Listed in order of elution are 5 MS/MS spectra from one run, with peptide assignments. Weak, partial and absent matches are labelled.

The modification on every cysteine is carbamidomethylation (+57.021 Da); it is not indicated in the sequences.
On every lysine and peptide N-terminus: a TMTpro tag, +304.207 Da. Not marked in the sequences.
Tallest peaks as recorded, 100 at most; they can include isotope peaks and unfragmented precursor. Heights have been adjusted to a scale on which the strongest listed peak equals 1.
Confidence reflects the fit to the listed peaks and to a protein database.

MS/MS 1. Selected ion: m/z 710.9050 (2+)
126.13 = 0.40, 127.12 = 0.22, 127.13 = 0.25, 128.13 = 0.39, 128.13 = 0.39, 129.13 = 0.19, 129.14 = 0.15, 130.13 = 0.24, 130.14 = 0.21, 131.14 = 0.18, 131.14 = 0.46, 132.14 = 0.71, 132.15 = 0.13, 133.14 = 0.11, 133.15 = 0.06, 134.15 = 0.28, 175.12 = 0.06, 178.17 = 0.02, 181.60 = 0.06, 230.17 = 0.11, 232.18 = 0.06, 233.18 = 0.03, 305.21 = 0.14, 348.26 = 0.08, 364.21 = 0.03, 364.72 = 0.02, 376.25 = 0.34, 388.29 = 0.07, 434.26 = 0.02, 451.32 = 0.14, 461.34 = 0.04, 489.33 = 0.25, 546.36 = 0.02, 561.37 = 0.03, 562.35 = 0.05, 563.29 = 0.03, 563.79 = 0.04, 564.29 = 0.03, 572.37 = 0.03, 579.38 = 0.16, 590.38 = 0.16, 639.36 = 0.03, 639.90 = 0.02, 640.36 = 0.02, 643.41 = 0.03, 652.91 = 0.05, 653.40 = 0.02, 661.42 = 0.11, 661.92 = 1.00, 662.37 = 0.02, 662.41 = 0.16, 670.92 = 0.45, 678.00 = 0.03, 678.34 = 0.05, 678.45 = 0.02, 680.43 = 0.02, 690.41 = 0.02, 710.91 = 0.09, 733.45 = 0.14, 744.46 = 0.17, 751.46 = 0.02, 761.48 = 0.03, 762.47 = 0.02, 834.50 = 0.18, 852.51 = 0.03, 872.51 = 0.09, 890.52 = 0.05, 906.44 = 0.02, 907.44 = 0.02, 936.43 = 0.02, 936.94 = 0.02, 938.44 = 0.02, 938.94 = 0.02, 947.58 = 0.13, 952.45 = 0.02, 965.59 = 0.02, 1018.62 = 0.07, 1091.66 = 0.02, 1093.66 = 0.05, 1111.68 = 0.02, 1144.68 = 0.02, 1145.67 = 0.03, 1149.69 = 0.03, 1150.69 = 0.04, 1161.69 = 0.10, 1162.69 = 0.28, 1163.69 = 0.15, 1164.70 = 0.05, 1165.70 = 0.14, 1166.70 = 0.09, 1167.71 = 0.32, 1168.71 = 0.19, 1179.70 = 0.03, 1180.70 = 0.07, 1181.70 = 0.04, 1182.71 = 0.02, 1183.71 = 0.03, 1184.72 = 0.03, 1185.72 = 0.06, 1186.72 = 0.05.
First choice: ALGSGIS[Phospho]K
Conf.: about even, 50%
Fragment annotation:
- 126.13: reporter ion
- 127.12: reporter ion
- 127.13: reporter ion
- 128.13: reporter ion
- 128.13: reporter ion
- 129.13: reporter ion
- 129.14: reporter ion
- 130.13: reporter ion
- 130.14: reporter ion
- 131.14: reporter ion
- 131.14: reporter ion
- 132.14: reporter ion
- 132.15: reporter ion
- 133.14: reporter ion
- 133.15: reporter ion
- 134.15: reporter ion
- 305.21: cleaved tag
- 348.26: a1+
- 376.25: b1+
- 451.32: y1+
- 461.34: a2+
- 489.33: b2+
- 546.36: b3+
- 661.92: parent-H3PO4++
- 662.41: a5+
- 690.41: b5+
- 710.91: parent++
- 834.50: y6-H3PO4+
- 872.51: b7-H3PO4+
- 947.58: y7-H3PO4+

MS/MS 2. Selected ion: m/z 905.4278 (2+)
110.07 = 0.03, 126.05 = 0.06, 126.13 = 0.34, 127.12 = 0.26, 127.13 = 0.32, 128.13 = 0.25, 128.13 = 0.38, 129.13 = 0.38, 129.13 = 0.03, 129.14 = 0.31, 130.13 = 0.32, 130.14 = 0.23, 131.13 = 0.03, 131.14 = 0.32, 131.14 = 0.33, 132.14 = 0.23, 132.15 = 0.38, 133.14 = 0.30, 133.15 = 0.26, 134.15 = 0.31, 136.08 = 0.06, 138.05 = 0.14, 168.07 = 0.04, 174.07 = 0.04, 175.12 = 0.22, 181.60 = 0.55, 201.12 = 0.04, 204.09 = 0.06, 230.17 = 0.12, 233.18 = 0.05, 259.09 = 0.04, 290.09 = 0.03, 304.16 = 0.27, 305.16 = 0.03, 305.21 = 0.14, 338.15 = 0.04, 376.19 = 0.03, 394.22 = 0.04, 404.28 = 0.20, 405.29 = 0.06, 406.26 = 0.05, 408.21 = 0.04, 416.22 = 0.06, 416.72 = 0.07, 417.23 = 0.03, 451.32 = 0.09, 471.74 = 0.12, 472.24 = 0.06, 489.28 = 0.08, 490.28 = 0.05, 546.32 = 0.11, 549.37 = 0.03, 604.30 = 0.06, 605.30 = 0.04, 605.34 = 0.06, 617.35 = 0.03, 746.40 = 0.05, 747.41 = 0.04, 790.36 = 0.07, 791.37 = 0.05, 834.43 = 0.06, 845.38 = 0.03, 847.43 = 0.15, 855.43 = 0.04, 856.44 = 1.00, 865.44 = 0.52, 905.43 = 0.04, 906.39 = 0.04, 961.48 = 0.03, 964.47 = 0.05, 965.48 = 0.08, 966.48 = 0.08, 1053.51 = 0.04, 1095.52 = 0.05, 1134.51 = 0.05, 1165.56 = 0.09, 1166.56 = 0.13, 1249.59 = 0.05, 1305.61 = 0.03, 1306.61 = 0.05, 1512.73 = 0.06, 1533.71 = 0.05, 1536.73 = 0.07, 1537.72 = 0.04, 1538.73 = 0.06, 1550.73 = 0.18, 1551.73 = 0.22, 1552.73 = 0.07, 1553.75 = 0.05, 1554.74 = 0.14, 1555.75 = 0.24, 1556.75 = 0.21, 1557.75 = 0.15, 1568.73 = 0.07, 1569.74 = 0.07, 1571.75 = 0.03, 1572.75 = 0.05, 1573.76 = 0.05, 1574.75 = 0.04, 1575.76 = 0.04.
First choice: unknown

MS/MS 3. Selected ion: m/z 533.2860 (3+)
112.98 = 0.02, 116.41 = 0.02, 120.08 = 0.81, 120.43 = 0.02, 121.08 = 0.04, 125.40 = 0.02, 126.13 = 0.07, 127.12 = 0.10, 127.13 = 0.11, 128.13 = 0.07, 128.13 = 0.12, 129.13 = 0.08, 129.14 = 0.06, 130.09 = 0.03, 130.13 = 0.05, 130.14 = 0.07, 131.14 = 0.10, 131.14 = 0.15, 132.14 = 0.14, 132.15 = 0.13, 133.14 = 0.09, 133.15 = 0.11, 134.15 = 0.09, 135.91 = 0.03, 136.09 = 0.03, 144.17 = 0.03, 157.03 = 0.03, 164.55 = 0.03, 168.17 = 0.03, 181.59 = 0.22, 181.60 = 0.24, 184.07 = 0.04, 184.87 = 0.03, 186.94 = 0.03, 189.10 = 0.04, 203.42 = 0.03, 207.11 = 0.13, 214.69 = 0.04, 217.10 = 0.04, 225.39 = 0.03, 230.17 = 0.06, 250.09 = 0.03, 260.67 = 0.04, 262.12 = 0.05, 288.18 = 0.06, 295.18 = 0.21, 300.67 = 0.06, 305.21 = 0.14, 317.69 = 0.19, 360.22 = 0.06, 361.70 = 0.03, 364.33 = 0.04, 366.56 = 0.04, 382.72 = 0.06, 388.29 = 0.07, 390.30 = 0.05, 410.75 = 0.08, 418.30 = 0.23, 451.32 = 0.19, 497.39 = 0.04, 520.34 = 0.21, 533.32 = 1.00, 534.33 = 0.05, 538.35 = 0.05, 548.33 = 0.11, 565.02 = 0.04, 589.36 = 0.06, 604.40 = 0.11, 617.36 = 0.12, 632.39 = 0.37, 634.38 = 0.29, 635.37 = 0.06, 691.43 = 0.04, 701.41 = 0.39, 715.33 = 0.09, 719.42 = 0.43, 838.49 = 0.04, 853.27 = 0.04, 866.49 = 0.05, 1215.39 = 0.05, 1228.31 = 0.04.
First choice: IDVSFNS[Phospho]K
Conf.: highly likely, 95%
Fragment annotation:
- 120.08: immonium F
- 121.08: immonium F isotope
- 126.13: reporter ion
- 127.12: reporter ion
- 127.13: reporter ion
- 128.13: reporter ion
- 128.13: reporter ion
- 129.13: reporter ion
- 129.14: reporter ion
- 130.13: reporter ion
- 130.14: reporter ion
- 131.14: reporter ion
- 131.14: reporter ion
- 132.14: reporter ion
- 132.15: reporter ion
- 133.14: reporter ion
- 133.15: reporter ion
- 134.15: reporter ion
- 260.67: y2-H3PO4++
- 262.12: int(FN)
- 305.21: cleaved tag
- 317.69: y3-H3PO4++
- 390.30: a1+
- 418.30: b1+
- 451.32: y1+
- 520.34: y2-H3PO4+
- 604.40: a3+
- 632.39: b3+
- 634.38: y3-H3PO4+
- 691.43: a4+
- 701.41: b4-H2O+
- 715.33: y3-NH3+
- 719.42: b4+
- 838.49: a5+
- 866.49: b5+

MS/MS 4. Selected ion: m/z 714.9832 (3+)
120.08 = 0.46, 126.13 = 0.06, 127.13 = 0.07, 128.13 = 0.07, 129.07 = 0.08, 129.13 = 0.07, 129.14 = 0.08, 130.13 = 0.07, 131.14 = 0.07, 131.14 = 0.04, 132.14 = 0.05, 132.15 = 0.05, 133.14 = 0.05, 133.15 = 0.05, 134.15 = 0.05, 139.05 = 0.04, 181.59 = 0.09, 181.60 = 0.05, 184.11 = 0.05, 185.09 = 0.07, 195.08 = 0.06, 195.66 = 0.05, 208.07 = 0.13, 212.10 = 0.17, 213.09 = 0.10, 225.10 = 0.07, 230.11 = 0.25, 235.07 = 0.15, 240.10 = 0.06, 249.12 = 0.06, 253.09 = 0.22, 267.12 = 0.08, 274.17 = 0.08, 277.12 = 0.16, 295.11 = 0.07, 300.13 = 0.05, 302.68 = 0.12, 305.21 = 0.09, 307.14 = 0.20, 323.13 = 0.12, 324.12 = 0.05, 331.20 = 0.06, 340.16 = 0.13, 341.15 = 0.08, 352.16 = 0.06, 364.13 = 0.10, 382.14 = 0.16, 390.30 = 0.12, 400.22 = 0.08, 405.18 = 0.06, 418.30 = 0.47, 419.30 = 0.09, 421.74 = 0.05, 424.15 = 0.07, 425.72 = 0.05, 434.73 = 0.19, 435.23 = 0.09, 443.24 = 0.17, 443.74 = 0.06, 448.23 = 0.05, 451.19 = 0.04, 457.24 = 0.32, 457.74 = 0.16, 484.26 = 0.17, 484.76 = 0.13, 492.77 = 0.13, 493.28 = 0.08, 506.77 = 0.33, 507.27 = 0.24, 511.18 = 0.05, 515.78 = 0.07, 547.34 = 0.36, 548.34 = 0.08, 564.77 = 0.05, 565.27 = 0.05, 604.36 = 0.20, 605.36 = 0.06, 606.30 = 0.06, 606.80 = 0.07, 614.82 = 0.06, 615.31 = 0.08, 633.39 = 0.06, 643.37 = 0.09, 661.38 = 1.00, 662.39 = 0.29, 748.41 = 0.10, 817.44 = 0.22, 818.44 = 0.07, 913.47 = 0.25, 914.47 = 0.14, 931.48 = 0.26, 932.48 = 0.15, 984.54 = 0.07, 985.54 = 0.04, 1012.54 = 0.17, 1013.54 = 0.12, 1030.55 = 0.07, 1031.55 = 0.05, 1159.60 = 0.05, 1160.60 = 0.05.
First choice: none found

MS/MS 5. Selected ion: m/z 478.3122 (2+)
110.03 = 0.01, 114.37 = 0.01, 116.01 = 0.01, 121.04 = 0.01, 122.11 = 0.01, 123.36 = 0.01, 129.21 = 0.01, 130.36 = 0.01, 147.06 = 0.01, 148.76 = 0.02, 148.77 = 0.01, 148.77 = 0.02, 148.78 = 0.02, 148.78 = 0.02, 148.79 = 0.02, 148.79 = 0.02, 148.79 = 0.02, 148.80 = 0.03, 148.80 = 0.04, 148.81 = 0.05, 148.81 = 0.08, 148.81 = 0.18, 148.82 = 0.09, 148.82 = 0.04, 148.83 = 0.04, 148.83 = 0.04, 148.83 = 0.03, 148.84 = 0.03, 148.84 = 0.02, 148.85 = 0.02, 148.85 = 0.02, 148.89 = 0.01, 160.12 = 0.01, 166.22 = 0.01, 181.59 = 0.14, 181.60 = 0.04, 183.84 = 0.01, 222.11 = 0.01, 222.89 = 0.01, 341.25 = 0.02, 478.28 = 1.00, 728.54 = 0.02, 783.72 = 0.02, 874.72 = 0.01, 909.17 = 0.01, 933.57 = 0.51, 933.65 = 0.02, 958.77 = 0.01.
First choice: unidentified

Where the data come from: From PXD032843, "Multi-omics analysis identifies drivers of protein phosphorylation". Taxonomy: Mus musculus. The study asks which genetic factors drive protein phosphorylation across genetically diverse mice. Heart, kidney and liver from one male and one female mouse of each of 58 Collaborative Cross strains were profiled for proteins, phosphopeptides and transcripts. Phosphorylation QTL were mapped and mediation analysis identified kinases and other regulators. Each run is a TMT multiplex of many mice. The sample: strain: Collaborative Cross strains (mixed in multiplex); material: heart; treatment: fasted 6 hours; extract: Fe-NTA phosphopeptide enrichment; multiplexed samples: male and female mice of 58 Collaborative Cross strains plus pooled reference. Cleaved with trypsin. The spectra were recorded with HCD fragmentation.